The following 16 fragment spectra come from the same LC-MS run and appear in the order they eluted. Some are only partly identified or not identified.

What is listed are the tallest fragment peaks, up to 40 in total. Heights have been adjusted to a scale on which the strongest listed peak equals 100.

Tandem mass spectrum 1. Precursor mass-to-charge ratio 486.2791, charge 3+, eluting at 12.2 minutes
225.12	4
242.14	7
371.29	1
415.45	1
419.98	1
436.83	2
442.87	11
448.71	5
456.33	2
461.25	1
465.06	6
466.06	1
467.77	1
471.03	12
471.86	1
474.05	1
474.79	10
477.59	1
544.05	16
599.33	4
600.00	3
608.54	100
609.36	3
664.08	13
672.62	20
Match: IQETRPLSATK[Carbamidomethyl]R
Certainty: more likely than not
Assignments:
mz,ion
225.12,b2-NH3
242.14,b2
448.71,y11^3
544.05,y9^2
599.33,y10-H2O^2
608.54,y10^2
672.62,y11^2

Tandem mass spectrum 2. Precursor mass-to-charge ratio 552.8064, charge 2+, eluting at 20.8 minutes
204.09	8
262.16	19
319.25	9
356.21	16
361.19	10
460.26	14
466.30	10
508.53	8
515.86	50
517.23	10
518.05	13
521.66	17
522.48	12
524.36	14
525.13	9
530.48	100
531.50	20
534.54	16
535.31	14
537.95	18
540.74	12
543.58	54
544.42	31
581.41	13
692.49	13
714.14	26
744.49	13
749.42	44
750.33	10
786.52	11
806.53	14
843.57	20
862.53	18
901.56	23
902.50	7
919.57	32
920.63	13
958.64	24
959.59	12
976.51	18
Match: not identified

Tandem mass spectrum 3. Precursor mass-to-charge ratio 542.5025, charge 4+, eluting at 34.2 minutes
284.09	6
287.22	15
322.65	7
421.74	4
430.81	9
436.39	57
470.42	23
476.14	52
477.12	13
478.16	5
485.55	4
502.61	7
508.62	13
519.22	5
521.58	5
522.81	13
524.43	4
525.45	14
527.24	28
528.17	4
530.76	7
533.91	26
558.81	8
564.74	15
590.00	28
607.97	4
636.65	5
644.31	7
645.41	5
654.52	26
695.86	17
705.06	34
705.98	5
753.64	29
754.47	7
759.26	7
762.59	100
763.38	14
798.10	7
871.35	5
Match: M[Oxidation]MS[Dehydrated]QPADTEEGRIEQYKR
Certainty: less likely
Competing matches: MM[Oxidation]S[Dehydrated]QPADTEEGRIEQYKR (less likely)
Positional isomers that this scan does not fully resolve.
Assignments for the leading candidate:
mz,ion
287.22,b5^2
430.81,b8^2 or y10-H2O^3
470.42,y11^3
476.14,b4
477.12,b4 13C
508.62,y12^3
525.45,y8^2
564.74,y14^3
590.00,y9^2
644.31,b6
654.52,y10^2
695.86,y11-H2O^2
705.06,y11^2
759.26,b7
762.59,y12^2
798.10,y13^2

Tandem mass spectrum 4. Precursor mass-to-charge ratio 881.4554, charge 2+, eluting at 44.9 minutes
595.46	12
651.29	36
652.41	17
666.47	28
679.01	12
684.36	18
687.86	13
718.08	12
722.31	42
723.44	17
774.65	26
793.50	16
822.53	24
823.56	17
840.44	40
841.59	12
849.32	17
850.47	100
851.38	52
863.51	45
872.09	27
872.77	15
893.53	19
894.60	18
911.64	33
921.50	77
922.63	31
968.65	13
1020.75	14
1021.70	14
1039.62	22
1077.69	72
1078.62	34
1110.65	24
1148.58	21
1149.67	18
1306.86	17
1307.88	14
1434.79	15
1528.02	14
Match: AAAIGAGTAGVAGAAGAM[Oxidation]AASK as its M+1 isotope
Certainty: almost certain
Chemical formula: C72H125N23O26S; Protein's organism: Staphylococcus aureus; Residues whose order the peaks leave open: G5-A6, G7-T8, G16-A20, S21-K22
Assignments:
mz,ion
595.46,b8-H2O
651.29,y7
652.41,y7 13C
666.47,b9-H2O
684.36,b9
718.08,y18^2
722.31,y8
774.65,y19^2
793.50,y9
822.53,b11-H2O
823.56,b11-H2O 13C
840.44,b11
841.59,b11 13C
850.47,y10
851.38,y10 13C
872.09,prec-H2O^2
893.53,b12-H2O
911.64,b12
921.50,y11
922.63,y11 13C
968.65,b13
1020.75,y12
1021.70,b14-H2O
1039.62,b14
1077.69,y13
1078.62,y13 13C
1110.65,b15
1148.58,y14
1306.86,y16
1307.88,y16 13C
1434.79,y18
1528.02,b20

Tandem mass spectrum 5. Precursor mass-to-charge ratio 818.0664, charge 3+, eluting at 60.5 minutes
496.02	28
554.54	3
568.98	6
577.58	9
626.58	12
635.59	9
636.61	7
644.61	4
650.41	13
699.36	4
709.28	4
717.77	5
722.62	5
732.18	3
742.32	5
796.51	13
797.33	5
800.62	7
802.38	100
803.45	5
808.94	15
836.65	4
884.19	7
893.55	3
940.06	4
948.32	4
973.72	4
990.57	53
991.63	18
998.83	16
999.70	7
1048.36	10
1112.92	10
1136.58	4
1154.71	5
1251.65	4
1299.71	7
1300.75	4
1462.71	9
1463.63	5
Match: M[Oxidation]VE[Dehydrated]VTQGAHANYYPGNSPLHLR
Certainty: more likely than not
Competing matches: M[Oxidation]VEVT[Dehydrated]QGAHANYYPGNSPLHLR (less likely)
Positional isomers that this scan does not fully resolve.
Protein's organism: Staphylococcus aureus
Assignments for the leading candidate:
mz,ion
496.02,y9^2
568.98,b11^2
577.58,y10^2
626.58,y17-H2O^3
635.59,y5
650.41,b12^2
699.36,y19^3
722.62,y6
732.18,b13^2
796.51,b8-H2O
797.33,b8-H2O 13C
808.94,b15^2
836.65,y7
884.19,y16^2
893.55,y8
948.32,y17^2
973.72,y9-NH3
990.57,y9
991.63,y9 13C
998.83,y18^2
1048.36,y19^2
1136.58,b11
1299.71,b12
1300.75,b12 13C
1462.71,b13
1463.63,b13 13C

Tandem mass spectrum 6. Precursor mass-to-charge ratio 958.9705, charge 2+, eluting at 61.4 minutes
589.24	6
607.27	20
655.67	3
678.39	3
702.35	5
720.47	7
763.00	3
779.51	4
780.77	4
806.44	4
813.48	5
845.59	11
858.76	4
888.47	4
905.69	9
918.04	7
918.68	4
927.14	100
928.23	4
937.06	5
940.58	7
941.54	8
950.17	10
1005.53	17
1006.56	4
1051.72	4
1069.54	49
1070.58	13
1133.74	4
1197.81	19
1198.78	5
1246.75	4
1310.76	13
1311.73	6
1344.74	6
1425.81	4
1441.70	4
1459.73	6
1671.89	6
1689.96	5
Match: [Carbamidomethyl]-VATYDLKPEM[Oxidation]SAYEVK
Certainty: less likely
Assignments:
mz,ion
589.24,b5-H2O
607.27,b5
678.39,y6-H2O
702.35,b6-H2O
720.47,b6
845.59,y14^2
950.17,prec-H2O^2
1051.72,y9-H2O
1069.54,y9
1070.58,y9 13C
1197.81,y10
1198.78,y10 13C
1310.76,y11
1311.73,y11 13C
1425.81,y12
1689.96,y14

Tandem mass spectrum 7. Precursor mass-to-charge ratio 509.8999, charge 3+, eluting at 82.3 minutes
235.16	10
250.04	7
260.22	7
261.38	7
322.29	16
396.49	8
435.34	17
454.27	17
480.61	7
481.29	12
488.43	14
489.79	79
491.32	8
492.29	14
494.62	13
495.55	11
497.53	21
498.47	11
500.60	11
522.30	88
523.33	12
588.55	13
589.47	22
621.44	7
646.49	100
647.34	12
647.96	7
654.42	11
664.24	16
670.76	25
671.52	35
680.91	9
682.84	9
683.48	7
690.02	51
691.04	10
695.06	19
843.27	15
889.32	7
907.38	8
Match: YGFH[Carbamidomethyl]DDDVSIFR
Certainty: about even
Competing matches: [Carbamidomethyl]-YGFHDDDVSIFR (less likely); YGFHD[Carbamidomethyl]DDVSIFR (less likely)
Positional isomers that this scan does not fully resolve.
Assignments for the leading candidate:
mz,ion
322.29,y2
435.34,y3
454.27,b7^2
522.30,y4
523.33,y4 13C
621.44,y5
654.42,y10^2
682.84,y11^2
889.32,b7-H2O
907.38,b7

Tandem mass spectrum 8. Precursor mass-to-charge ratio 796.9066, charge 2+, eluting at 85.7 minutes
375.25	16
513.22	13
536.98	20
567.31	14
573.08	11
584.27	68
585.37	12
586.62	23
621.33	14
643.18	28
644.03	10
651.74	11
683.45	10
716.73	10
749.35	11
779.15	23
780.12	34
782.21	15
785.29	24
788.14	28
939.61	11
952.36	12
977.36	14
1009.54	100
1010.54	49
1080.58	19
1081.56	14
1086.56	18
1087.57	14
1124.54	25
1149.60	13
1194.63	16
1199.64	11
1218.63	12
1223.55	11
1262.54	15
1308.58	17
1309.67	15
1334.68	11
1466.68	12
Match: [Carbamidomethyl]-INNNAPYQFVDIK
Certainty: more likely than not
Assignments:
mz,ion
375.25,y3
513.22,b4
567.31,b5-NH3
584.27,b5
585.37,b5 13C
621.33,y5
749.35,y6
788.14,prec-H2O^2
1009.54,y8
1010.54,y8 13C
1080.58,y9
1081.56,y9 13C
1194.63,y10
1218.63,b10
1308.58,y11
1309.67,y11 13C

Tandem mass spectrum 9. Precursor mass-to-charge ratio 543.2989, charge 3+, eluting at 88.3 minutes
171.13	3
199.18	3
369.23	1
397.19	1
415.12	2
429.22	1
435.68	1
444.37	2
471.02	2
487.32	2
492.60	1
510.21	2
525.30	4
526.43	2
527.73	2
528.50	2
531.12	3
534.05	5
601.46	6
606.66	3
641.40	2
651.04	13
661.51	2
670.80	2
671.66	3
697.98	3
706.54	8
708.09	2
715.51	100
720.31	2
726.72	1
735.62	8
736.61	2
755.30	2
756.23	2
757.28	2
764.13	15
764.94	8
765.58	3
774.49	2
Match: VVEVDQALLDK[Carbamidomethyl]WR
Certainty: about even
Competing matches: VVEVDQALLD[Carbamidomethyl]KWR (less likely)
Positional isomers that this scan does not fully resolve.
Assignments for the leading candidate:
mz,ion
171.13,a2
199.18,b2
601.46,y9^2
651.04,y10^2
706.54,y11-H2O^2
715.51,y11^2
774.49,y5

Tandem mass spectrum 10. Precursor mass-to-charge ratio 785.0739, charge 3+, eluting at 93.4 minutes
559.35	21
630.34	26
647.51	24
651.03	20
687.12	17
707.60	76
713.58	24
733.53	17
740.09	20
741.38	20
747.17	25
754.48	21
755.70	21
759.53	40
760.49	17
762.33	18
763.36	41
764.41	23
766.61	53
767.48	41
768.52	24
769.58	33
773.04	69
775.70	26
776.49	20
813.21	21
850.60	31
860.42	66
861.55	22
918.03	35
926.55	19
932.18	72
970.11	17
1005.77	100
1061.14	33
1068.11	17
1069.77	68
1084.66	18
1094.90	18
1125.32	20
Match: LTQ[Deamidated]FYQDQINKLTEANNALK
Certainty: less likely
Competing matches: LTQFYQDQIN[Deamidated]KLTEANNALK (less likely); LTQFYQDQINKLTEANNALK as its M+1 isotope (less likely); LTQFYQDQ[Deamidated]INKLTEANNALK (less likely)
Assignments for the leading candidate:
mz,ion
559.35,y5
630.34,y6
759.53,y7
760.49,y7 13C
850.60,y15^2
860.42,y8
861.55,y8 13C
932.18,y16^2
1005.77,y17^2

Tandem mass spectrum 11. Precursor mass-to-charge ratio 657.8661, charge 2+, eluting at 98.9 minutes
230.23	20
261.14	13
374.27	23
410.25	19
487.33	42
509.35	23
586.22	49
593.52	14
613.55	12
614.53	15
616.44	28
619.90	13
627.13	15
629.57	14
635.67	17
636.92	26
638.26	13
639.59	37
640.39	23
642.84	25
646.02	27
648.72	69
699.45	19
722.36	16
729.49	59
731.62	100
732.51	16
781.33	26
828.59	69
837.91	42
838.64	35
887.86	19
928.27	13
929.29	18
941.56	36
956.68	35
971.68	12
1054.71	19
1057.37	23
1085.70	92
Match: [Carbamidomethyl]-TAEQVLEILNK
Certainty: about even
Assignments:
mz,ion
230.23,b2
261.14,y2
374.27,y3
487.33,b4 or y4
586.22,b5
616.44,y5
648.72,prec-H2O^2
699.45,b6
729.49,y6
828.59,y7
941.56,b8
956.68,y8
1054.71,b9
1085.70,y9

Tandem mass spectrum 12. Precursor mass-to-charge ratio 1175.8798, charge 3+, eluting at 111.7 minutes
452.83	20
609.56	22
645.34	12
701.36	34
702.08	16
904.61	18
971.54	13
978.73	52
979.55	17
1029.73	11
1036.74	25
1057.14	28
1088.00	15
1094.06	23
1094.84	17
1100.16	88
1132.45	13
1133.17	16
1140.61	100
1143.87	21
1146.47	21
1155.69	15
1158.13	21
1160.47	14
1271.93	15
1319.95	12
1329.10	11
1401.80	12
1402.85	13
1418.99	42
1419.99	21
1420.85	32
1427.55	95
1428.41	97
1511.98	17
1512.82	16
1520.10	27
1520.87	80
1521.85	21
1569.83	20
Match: none found

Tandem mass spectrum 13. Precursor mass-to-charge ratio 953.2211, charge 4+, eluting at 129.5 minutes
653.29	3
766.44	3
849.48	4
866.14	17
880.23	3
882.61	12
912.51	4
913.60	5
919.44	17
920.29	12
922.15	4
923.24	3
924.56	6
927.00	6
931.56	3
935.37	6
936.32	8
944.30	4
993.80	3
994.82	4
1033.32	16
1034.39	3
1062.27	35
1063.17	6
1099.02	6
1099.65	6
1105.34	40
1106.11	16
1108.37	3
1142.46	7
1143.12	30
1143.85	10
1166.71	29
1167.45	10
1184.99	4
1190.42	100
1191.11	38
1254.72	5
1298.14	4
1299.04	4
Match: LQAALESDILC[Carbamidomethyl]PFHYFGVTDYVHQGIKEDDVTK as its M+1 isotope
Certainty: more likely than not
Assignments:
mz,ion
766.44,y13^2
866.14,y22^3
919.44,y23^3
1033.32,y26^3
1062.27,y27^3
1105.34,y28^3
1167.45,y20-H2O^2 or y20-NH3^2
1298.14,y22^2

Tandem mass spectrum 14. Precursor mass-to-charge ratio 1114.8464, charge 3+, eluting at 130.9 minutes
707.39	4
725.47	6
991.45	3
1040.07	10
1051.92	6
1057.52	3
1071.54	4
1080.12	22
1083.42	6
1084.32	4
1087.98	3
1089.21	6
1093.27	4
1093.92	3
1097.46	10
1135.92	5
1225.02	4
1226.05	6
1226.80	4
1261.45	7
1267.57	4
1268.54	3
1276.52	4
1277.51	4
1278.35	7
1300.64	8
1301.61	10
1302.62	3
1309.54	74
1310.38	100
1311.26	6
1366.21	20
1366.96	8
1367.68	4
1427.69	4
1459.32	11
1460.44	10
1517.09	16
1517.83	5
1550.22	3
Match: unidentified

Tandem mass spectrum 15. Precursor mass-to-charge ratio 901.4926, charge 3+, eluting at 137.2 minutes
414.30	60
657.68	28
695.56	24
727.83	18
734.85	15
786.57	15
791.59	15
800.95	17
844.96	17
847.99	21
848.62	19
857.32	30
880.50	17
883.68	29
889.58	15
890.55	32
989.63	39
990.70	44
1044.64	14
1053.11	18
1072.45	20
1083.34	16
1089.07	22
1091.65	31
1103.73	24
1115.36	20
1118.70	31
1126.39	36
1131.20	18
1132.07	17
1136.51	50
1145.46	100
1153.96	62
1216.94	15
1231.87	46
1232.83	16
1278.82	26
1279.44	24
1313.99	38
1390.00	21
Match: [Carbamidomethyl]-VKDYVDIVEIGTPIIYNEGLPAVK
Certainty: less likely
Assignments:
mz,ion
414.30,y4
657.68,y12^2
695.56,b12^2 or y7-H2O
791.59,b14-H2O^2
857.32,b15^2
890.55,b7
989.63,b8
990.70,y9
1103.73,y10
1118.70,b9
1136.51,b20-H2O^2
1145.46,b20^2
1216.94,y11
1231.87,b10
1232.83,b10 13C
1278.82,b23^2
1313.99,y12
1390.00,b12

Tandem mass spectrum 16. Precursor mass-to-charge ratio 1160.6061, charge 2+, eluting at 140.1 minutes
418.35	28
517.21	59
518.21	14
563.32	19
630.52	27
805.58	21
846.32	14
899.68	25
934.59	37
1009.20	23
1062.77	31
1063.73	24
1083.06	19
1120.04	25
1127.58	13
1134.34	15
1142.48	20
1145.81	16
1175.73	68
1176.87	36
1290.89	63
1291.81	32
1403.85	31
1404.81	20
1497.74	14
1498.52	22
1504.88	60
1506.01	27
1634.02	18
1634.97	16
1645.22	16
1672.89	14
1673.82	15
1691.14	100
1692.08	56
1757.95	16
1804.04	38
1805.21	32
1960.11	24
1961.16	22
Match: [Carbamidomethyl]-VFNVLGETIDLKEEISDSVR
Certainty: highly likely
Chemical formula: C101H166N26O36; Mass error: +0.8 ppm; Protein's organism: Staphylococcus aureus; Residues whose order the peaks leave open: E14-I15, S16-D17, S18-R20
Assignments:
mz,ion
418.35,b3
517.21,b4
518.21,b4 13C
563.32,y5
630.52,b5
805.58,y7
846.32,y15^2
899.68,b8-H2O
934.59,y8
1009.20,y18^2
1062.77,y9
1063.73,y9 13C
1083.06,y19^2
1127.58,b10-H2O
1145.81,b10
1175.73,y10
1176.87,y10 13C
1290.89,y11
1291.81,y11 13C
1403.85,y12
1404.81,y12 13C
1504.88,y13
1506.01,y13 13C
1634.02,y14
1634.97,y14 13C
1672.89,y15-H2O
1673.82,y15-H2O 13C
1691.14,y15
1692.08,y15 13C
1757.95,b15
1804.04,y16
1805.21,y16 13C
1960.11,b17
1961.16,b17 13C

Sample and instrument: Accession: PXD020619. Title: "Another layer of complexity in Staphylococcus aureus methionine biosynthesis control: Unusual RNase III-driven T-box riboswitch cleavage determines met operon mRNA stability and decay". The analysed material came from Staphylococcus aureus subsp. aureus str. Newman. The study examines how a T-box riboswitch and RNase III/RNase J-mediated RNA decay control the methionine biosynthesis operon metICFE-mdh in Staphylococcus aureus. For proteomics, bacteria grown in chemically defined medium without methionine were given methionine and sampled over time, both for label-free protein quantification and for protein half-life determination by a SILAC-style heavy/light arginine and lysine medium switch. Conditions of this sample: strain: Newman; material: cells; medium: chemically defined medium without methionine; treatment: methionine addition after methionine deprivation; dose: 10 mM methionine; time: 60 min after methionine addition; method: Orbitrap Elite, label-free. The protease here was trypsin. Fragmentation mode: CID. Low-resolution MS/MS; allow 0.5 m/z on fragment masses.